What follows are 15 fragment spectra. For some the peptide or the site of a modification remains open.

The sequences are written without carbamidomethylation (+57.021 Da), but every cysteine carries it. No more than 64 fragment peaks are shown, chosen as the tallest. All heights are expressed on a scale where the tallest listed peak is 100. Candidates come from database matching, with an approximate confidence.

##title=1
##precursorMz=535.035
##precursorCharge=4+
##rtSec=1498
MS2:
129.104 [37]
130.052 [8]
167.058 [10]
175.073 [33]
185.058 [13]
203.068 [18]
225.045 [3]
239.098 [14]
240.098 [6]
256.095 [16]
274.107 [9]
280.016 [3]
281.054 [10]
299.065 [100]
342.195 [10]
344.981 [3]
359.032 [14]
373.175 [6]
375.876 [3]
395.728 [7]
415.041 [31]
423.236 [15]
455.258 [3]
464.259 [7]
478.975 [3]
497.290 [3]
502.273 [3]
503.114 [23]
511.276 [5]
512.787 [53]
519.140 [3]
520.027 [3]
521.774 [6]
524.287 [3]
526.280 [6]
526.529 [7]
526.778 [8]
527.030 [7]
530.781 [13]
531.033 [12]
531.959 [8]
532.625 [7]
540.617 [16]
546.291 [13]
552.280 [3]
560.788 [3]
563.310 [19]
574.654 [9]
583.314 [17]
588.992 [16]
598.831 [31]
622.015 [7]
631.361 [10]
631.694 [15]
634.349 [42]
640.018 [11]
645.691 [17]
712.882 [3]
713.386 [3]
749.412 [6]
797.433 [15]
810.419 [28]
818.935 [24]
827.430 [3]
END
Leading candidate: DSAVKPDR[+0.9840]AATPHHRPQPR 0.80 / DSAVKPDRAATPHHRPQPR at M+1 0.15
Precursor neutral mass: 2136.111 Da
Fragment matches, taking the likeliest candidate: 497.290 = y4 | 395.728 = y6(2+) | 464.259 = y7(2+) | 512.787 = y8(2+) | 342.195 = y8(3+) | 563.310 = y9(2+) | 375.876 = y9(3+) | 598.831 = y10(2+) | 634.349 = y11(2+) | 423.236 = y11(3+) | 818.935 = y14(2+) | 546.291 = y14(3+) | 588.992 = y15(3+) | 622.015 = y16(3+) | 645.691 = y17(3+) | 203.068 = b2 | 274.107 = b3 | 373.175 = b4 | 810.419 = y14-17(2+) | 185.058 = b2-18 | 256.095 = b3-18 | 175.073 = a2 | 530.781 = precursor-17(4+) | 531.033 = precursor-17(4+) M+1

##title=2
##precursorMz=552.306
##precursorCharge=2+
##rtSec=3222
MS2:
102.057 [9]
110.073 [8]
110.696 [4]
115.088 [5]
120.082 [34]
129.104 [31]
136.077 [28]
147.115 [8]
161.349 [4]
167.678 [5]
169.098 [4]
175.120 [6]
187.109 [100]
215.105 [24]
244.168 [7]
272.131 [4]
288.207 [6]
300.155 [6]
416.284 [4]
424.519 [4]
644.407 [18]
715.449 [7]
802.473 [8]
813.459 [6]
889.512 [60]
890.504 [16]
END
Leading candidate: TLSSAVEQLR 0.60 / something else 0.40
Precursor neutral mass: 1102.597 Da
Fragment matches: 175.120 = y1 | 288.207 = y2 | 102.057 = immonium E

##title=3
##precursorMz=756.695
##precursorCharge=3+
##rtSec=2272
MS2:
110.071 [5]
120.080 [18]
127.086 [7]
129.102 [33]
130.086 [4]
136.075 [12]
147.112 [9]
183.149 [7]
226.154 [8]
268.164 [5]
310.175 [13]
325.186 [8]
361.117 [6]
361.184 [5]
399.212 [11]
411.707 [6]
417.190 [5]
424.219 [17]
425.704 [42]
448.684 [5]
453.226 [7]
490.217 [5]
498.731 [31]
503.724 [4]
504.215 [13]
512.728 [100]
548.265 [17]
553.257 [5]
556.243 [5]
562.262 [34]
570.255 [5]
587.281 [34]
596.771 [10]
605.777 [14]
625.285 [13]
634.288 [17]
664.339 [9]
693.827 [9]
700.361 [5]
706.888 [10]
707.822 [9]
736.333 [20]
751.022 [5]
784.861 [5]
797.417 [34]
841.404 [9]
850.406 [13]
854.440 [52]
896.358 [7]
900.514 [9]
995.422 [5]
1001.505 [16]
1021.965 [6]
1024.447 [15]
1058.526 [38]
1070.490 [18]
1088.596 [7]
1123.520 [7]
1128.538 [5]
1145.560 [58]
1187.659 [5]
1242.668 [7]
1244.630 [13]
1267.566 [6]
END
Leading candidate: [+43.0058]-KPDVSHGEMVSGFGPIYNYK 0.99
Precursor neutral mass: 2267.063 Da
Fragment matches: 147.112 = y1 | 310.175 = y2 | 424.219 = y3 | 587.281 = y4 | 700.361 = y5 | 797.417 = y6 | 399.212 = y6(2+) | 854.440 = y7 | 1001.505 = y8 | 1058.526 = y9 | 1145.560 = y10 | 1244.630 = y11 | 1024.447 = b9 | 512.728 = b9(2+) | 1123.520 = b10 | 562.262 = b10(2+) | 605.777 = b11(2+) | 1267.566 = b12 | 634.288 = b12(2+) | 707.822 = b13(2+) | 736.333 = b14(2+) | 784.861 = b15(2+) | 841.404 = b16(2+) | 129.102 = y1-18 | 130.086 = y1-17 | 570.255 = y4-17 | 1128.538 = y10-17 | 553.257 = b5-17 | 503.724 = b9-18(2+) | 504.215 = b9-17(2+) | 596.771 = b11-18(2+) | 625.285 = b12-18(2+) | 751.022 = precursor-17(3+) | 268.164 = int GPI | 110.071 = immonium H | 120.080 = immonium F | 136.075 = immonium Y

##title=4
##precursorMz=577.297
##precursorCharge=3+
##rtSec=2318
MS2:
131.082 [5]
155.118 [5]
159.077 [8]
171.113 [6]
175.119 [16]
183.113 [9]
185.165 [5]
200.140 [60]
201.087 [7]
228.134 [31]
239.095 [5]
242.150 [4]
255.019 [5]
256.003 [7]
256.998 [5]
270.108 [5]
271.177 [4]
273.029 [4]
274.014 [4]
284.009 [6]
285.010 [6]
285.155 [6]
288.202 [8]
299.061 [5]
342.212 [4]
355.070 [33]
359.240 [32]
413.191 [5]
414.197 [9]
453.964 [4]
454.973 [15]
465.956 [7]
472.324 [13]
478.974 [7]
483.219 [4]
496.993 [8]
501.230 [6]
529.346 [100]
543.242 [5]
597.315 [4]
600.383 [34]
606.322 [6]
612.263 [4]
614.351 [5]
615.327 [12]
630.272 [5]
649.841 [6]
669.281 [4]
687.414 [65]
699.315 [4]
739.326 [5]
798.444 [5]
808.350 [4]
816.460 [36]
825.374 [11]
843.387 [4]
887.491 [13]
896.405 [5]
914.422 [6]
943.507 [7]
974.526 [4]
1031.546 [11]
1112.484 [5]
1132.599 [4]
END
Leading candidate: NLGESPTGSAESAGIALR 0.99
Precursor neutral mass: 1728.869 Da
Fragment matches: 175.119 = y1 | 288.202 = y2 | 359.240 = y3 | 472.324 = y4 | 529.346 = y5 | 600.383 = y6 | 687.414 = y7 | 816.460 = y8 | 887.491 = y9 | 974.526 = y10 | 1031.546 = y11 | 1132.599 = y12 | 615.327 = y13(2+) | 228.134 = b2 | 285.155 = b3 | 414.197 = b4 | 501.230 = b5 | 843.387 = b9 | 914.422 = b10 | 271.177 = y2-17 | 342.212 = y3-17 | 798.444 = y8-18 | 606.322 = y13-18(2+) | 649.841 = y14-18(2+) | 483.219 = b5-18 | 739.326 = b8-17 | 825.374 = b9-18 | 896.405 = b10-18 | 1112.484 = b12-18 | 200.140 = a2 | 131.082 = int TG-28 | 159.077 = int TG | 171.113 = int LG | 201.087 = int AE | 242.150 = int AGI | 543.242 = int PTGSAE

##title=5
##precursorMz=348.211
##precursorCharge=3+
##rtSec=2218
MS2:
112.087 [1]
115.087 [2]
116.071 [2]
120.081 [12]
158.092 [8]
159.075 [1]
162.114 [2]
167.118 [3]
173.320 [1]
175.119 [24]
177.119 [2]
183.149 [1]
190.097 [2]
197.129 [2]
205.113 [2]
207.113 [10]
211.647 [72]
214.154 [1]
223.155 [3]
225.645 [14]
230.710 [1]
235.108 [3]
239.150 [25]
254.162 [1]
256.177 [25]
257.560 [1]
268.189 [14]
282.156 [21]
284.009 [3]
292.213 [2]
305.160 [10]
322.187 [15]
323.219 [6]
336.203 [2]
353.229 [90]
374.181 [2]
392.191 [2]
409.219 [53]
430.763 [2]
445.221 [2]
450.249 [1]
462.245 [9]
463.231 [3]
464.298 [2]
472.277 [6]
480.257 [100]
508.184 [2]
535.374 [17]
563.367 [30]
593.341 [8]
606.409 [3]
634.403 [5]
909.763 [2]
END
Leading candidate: VRPPLASFR 0.99
Precursor neutral mass: 1041.611 Da
Fragment matches: 175.119 = y1 | 322.187 = y2 | 409.219 = y3 | 205.113 = y3(2+) | 480.257 = y4 | 593.341 = y5 | 472.277 = y8(2+) | 256.177 = b2 | 353.229 = b3 | 177.119 = b3(2+) | 225.645 = b4(2+) | 563.367 = b5 | 634.403 = b6 | 158.092 = y1-17 | 305.160 = y2-17 | 392.191 = y3-17 | 462.245 = y4-18 | 463.231 = y4-17 | 239.150 = b2-17 | 120.081 = b2-17(2+) | 336.203 = b3-17 | 535.374 = a5 | 606.409 = a6 | 159.075 = int AS | 207.113 = int SF-28 | 235.108 = int SF | 254.162 = int RP | 464.298 = int RPPL | 112.087 = immonium R-17

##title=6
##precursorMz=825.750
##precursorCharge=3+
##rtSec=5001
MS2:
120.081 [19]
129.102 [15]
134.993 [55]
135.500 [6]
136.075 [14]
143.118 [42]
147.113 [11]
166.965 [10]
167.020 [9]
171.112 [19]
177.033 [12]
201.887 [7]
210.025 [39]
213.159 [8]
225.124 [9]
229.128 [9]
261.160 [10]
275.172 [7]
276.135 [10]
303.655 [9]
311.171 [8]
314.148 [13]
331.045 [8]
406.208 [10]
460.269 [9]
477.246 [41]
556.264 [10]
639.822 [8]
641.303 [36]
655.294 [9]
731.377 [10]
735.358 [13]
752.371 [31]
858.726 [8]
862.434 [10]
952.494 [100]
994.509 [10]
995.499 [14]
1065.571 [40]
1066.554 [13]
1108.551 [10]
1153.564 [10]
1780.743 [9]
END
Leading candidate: AVTGYKDPYTGQQISLFQAMQK at M+1 0.90
Precursor neutral mass: 2474.228 Da (M+1 peak)
Fragment matches: 147.113 = y1 | 275.172 = y2 | 406.208 = y3 | 477.246 = y4 | 752.371 = y6 | 952.494 = y8 | 1065.571 = y9 | 171.112 = b2 | 735.358 = b7 | 995.499 = b9 | 1153.564 = b11 | 641.303 = b12(2+) | 129.102 = y1-18 | 731.377 = y13-18(2+) | 311.171 = b4-18 | 143.118 = a2 | 261.160 = int LF | 276.135 = int FQ | 120.081 = immonium F | 136.075 = immonium Y

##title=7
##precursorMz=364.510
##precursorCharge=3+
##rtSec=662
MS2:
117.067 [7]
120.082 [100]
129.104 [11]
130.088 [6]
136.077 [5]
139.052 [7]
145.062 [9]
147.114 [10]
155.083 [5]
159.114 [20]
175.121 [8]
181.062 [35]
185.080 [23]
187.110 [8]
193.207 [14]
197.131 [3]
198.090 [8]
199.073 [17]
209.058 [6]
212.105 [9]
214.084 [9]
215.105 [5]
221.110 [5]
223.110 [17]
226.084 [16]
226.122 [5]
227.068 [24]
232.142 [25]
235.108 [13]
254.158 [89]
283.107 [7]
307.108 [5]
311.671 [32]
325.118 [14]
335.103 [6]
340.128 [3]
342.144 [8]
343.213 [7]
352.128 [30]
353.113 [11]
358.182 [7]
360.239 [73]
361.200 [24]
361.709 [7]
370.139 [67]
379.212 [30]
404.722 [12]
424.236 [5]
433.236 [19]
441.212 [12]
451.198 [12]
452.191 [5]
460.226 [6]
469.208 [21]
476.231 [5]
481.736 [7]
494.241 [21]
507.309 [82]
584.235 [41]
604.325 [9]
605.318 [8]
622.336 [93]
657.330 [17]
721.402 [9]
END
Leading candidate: [-17.0265]-QDGSVDFGRK 0.99
Precursor neutral mass: 1090.508 Da
Fragment matches: 147.114 = y1 | 360.239 = y3 | 507.309 = y4 | 254.158 = y4(2+) | 622.336 = y5 | 311.671 = y5(2+) | 721.402 = y6 | 404.722 = y7(2+) | 433.236 = y8(2+) | 227.068 = b2 | 129.104 = y1-18 | 130.088 = y1-17 | 343.213 = y3-17 | 604.325 = y5-18 | 209.058 = b2-18 | 353.113 = b4-18 | 199.073 = a2 | 117.067 = int GS-28 | 145.062 = int GS | 159.114 = int SV-28 | 187.110 = int SV | 215.105 = int VD | 361.200 = int FGR | 476.231 = int DFGR | 120.082 = immonium F

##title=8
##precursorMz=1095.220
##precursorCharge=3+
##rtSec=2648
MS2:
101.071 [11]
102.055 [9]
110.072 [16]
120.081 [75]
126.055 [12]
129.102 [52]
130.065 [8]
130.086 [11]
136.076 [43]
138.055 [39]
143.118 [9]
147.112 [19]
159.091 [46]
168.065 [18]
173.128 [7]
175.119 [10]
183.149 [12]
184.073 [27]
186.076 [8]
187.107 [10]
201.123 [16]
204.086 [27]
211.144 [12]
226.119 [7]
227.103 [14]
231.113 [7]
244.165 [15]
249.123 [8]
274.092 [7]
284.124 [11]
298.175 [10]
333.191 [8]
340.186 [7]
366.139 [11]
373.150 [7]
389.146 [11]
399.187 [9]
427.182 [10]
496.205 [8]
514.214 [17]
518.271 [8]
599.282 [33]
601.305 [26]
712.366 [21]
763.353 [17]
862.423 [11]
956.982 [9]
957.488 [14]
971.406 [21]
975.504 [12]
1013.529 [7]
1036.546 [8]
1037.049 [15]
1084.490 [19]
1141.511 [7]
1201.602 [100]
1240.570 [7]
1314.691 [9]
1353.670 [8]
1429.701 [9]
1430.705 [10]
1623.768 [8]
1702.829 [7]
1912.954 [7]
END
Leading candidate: QDSLSSQNQLGVLPLSWDIPELVNMGQWK at M+1 0.60 / Q[+0.9840]DSLSSQNQLGVLPLSWDIPELVNMGQWK 0.10 / QDSLSSQN[+0.9840]QLGVLPLSWDIPELVNMGQWK 0.05 / QDSLSSQ[+0.9840]NQLGVLPLSWDIPELVNMGQWK 0.05 / something else 0.20
Precursor neutral mass: 3282.638 Da (M+1 peak)
Fragment matches, taking the likeliest candidate: 147.112 = y1 | 333.191 = y2 | 518.271 = y4 | 763.353 = y6 | 862.423 = y7 | 975.504 = y8 | 1201.602 = y10 | 601.305 = y10(2+) | 1314.691 = y11 | 1429.701 = y12 | 1702.829 = y14 | 1912.954 = y16 | 956.982 = y16(2+) | 1013.529 = y17(2+) | 129.102 = y1-18 | 130.086 = y1-17 | 427.182 = b4-17 | 514.214 = b5-17 | 971.406 = b9-17 | 1084.490 = b10-17 | 1141.511 = b11-17 | 1240.570 = b12-17 | 1353.670 = b13-17 | 101.071 = a1 | 298.175 = int PLS | 340.186 = int IPE | 389.146 = int SWD | 599.282 = int PLSWD | 712.366 = int PLSWDI | 102.055 = immonium E | 159.091 = immonium W | 957.488 = y16(2+) M+1 | 1430.705 = y12 M+1

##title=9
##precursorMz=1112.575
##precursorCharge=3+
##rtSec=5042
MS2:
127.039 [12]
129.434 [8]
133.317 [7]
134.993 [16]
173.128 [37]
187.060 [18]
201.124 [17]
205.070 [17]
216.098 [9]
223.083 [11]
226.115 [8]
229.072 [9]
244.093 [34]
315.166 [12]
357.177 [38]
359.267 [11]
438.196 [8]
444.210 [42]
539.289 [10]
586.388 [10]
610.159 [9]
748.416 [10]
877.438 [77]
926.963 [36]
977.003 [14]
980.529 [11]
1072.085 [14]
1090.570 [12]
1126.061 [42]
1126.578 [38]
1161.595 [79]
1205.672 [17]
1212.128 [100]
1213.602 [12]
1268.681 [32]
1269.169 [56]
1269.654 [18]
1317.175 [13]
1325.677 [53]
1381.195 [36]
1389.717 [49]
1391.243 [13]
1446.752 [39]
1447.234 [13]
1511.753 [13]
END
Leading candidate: TVNELQNLTAAEVVVPRDQTPDENDQVIVK at M+1 0.90
Precursor neutral mass: 3334.703 Da (M+1 peak)
Fragment matches: 359.267 = y3 | 586.388 = y5 | 877.438 = y15(2+) | 926.963 = y16(2+) | 1090.570 = y19(2+) | 1126.061 = y20(2+) | 1161.595 = y21(2+) | 1212.128 = y22(2+) | 1268.681 = y23(2+) | 1325.677 = y24(2+) | 1389.717 = y25(2+) | 201.124 = b2 | 315.166 = b3 | 444.210 = b4 | 1317.175 = y24-17(2+) | 1381.195 = y25-17(2+) | 539.289 = b5-18 | 173.128 = a2 | 216.098 = int NE-28 | 244.093 = int NE | 357.177 = int NEL

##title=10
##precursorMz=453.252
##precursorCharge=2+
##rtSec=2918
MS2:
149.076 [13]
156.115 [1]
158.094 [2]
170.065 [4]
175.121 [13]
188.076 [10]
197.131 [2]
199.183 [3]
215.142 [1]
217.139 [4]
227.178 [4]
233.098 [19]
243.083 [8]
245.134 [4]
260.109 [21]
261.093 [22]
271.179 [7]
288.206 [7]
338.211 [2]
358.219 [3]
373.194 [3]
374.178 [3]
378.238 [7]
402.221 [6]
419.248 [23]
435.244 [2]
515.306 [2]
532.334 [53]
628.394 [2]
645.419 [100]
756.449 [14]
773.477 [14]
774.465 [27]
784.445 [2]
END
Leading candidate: MQ[+0.9840]ILMIR 0.75 / MQILMIR at M+1 0.15
The extra dalton could be deamidation or an isotope peak.
Precursor neutral mass: 904.489 Da
Fragment matches, taking the likeliest candidate: 175.121 = y1 | 288.206 = y2 | 419.248 = y3 | 532.334 = y4 | 645.419 = y5 | 774.465 = y6 | 261.093 = b2 | 374.178 = b3 | 158.094 = y1-17 | 271.179 = y2-17 | 402.221 = y3-17 | 515.306 = y4-17 | 628.394 = y5-17 | 243.083 = b2-18 | 233.098 = a2 | 199.183 = int IL-28 | 217.139 = int LM-28 | 227.178 = int IL | 245.134 = int LM | 358.219 = int ILM

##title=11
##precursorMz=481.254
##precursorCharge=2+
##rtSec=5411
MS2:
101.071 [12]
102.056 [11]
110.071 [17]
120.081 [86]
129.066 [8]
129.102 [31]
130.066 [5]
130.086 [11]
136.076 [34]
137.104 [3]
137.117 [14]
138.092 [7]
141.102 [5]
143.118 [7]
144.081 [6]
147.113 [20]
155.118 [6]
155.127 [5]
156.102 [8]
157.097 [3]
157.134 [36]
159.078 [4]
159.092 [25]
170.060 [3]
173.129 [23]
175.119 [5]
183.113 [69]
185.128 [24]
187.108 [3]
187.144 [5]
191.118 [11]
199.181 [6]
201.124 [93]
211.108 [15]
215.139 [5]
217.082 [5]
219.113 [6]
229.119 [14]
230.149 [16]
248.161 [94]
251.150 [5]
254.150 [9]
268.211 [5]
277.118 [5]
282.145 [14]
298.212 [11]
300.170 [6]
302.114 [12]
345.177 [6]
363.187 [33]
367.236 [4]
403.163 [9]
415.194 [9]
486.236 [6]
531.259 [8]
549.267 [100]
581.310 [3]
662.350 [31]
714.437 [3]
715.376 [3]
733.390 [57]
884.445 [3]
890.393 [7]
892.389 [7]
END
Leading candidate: Q[+0.9840]VALWDTK 0.99
Precursor neutral mass: 960.493 Da
Fragment matches: 147.113 = y1 | 248.161 = y2 | 363.187 = y3 | 549.267 = y4 | 662.350 = y5 | 733.390 = y6 | 229.119 = b2 | 129.102 = y1-18 | 130.086 = y1-17 | 230.149 = y2-18 | 345.177 = y3-18 | 531.259 = y4-18 | 715.376 = y6-18 | 211.108 = b2-18 | 282.145 = b3-18 | 581.310 = b5-18 | 102.056 = a1 | 201.124 = a2 | 157.134 = int AL-28 | 185.128 = int AL | 217.082 = int DT | 300.170 = int LW | 302.114 = int WD | 403.163 = int WDT | 486.236 = int ALWD | 159.092 = immonium W

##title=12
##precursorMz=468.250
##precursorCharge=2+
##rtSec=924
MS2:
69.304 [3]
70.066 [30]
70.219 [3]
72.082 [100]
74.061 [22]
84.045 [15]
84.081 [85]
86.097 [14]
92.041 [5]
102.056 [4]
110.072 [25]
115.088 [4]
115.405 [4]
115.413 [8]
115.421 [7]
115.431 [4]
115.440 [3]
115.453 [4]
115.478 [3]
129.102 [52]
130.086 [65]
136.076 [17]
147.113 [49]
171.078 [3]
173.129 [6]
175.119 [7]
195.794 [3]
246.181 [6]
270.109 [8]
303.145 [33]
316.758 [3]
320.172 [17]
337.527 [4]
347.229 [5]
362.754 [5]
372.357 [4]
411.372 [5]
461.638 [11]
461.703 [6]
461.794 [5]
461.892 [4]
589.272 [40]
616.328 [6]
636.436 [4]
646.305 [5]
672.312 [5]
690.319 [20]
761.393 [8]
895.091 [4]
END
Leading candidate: [+43.0058]-MATKGGTVK 0.80 / something else 0.20
Precursor neutral mass: 934.485 Da
Fragment matches: 147.113 = y1 | 246.181 = y2 | 347.229 = y3 | 589.272 = b6 | 690.319 = b7 | 129.102 = y1-18 | 130.086 = y1-17 | 672.312 = b7-18 | 72.082 = immonium V | 74.061 = immonium T | 84.081 = immonium K-17

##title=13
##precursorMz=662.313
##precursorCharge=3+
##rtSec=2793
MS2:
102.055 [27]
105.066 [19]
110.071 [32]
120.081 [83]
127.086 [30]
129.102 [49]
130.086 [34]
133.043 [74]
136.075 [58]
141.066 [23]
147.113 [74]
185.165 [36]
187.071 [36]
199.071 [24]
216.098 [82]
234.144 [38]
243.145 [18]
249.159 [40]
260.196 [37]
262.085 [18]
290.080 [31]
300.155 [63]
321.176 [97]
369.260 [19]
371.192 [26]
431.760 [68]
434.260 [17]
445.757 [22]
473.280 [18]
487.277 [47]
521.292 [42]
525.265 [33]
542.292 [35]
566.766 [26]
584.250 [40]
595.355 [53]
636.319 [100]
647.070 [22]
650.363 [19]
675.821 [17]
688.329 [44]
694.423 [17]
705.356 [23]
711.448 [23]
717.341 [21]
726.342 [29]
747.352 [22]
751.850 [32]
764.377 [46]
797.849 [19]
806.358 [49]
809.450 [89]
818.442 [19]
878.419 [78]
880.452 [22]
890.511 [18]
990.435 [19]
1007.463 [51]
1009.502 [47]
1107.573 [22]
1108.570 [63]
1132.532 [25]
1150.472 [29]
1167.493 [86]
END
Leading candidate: ADLAK[+43.0058]YICENQDSISSK 0.98
Precursor neutral mass: 1983.917 Da
Fragment matches: 147.113 = y1 | 234.144 = y2 | 321.176 = y3 | 434.260 = y4 | 521.292 = y5 | 636.319 = y6 | 764.377 = y7 | 878.419 = y8 | 1007.463 = y9 | 1167.493 = y10 | 584.250 = y10(2+) | 187.071 = b2 | 300.155 = b3 | 371.192 = b4 | 542.292 = b5 | 705.356 = b6 | 818.442 = b7 | 129.102 = y1-18 | 130.086 = y1-17 | 747.352 = y7-17 | 990.435 = y9-17 | 1150.472 = y10-17 | 525.265 = b5-17 | 688.329 = b6-17 | 243.145 = int AK[+43.0058] | 262.085 = int CE-28 | 290.080 = int CE | 102.055 = immonium E | 133.043 = immonium C(cam) | 136.075 = immonium Y

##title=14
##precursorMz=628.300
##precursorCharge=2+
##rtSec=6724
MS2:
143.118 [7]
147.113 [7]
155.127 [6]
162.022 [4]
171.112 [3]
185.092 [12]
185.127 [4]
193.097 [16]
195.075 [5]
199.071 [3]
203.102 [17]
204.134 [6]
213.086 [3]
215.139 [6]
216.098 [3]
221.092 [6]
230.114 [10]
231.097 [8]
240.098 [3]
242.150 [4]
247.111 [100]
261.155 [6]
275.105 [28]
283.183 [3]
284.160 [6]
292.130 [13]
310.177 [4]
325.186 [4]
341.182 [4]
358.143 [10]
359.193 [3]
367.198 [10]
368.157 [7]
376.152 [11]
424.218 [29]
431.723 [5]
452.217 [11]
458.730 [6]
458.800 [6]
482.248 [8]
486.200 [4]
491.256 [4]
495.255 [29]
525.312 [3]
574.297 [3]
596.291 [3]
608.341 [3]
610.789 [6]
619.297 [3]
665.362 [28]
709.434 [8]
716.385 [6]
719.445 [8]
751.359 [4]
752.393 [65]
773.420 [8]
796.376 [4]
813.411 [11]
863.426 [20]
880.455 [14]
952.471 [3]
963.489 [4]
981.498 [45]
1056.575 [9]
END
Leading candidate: CLTQSGIAGGYK at M+1 0.90
Precursor neutral mass: 1254.585 Da (M+1 peak)
Fragment matches: 147.113 = y1 | 310.177 = y2 | 367.198 = y3 | 424.218 = y4 | 495.255 = y5 | 608.341 = y6 | 665.362 = y7 | 752.393 = y8 | 880.455 = y9 | 981.498 = y10 | 491.256 = y10(2+) | 863.426 = y9-17 | 431.723 = y9-18(2+) | 963.489 = y10-18 | 482.248 = y10-18(2+) | 486.200 = b4-17 | 619.297 = precursor-17(2+) | 143.118 = int GI-28 | 171.112 = int GI | 185.127 = int IA | 193.097 = int GY-28 | 215.139 = int LT | 216.098 = int QS | 221.092 = int GY | 230.114 = int TQ | 242.150 = int GIA

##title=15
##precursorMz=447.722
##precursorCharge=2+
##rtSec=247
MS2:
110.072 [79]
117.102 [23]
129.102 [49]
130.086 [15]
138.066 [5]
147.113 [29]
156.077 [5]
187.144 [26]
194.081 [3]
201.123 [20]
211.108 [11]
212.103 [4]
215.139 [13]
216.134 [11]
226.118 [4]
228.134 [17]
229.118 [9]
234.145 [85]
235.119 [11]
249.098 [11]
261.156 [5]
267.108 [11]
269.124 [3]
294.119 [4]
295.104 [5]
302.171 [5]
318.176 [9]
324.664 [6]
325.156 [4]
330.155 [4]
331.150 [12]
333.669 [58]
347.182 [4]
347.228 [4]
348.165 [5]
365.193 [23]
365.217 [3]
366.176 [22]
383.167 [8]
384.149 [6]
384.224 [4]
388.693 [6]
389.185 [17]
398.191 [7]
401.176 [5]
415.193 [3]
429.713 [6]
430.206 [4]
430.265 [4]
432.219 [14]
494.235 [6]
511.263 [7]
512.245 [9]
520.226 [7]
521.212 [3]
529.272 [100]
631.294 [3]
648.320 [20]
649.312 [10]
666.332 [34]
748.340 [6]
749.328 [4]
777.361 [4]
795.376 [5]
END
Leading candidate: VQ[+0.9840]HPNGNK 0.98
Precursor neutral mass: 893.429 Da
Fragment matches: 147.113 = y1 | 261.156 = y2 | 318.176 = y3 | 432.219 = y4 | 529.272 = y5 | 666.332 = y6 | 333.669 = y6(2+) | 795.376 = y7 | 398.191 = y7(2+) | 229.118 = b2 | 366.176 = b3 | 748.340 = b7 | 129.102 = y1-18 | 130.086 = y1-17 | 415.193 = y4-17 | 512.245 = y5-17 | 649.312 = y6-17 | 325.156 = y6-17(2+) | 211.108 = b2-18 | 348.165 = b3-18 | 201.123 = a2 | 212.103 = int PN | 235.119 = int HP | 267.108 = int Q[+0.9840]H | 269.124 = int PNG | 383.167 = int PNGN | 110.072 = immonium H

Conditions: The sample is from Homo sapiens. Protease used: trypsin. Fragmented by HCD.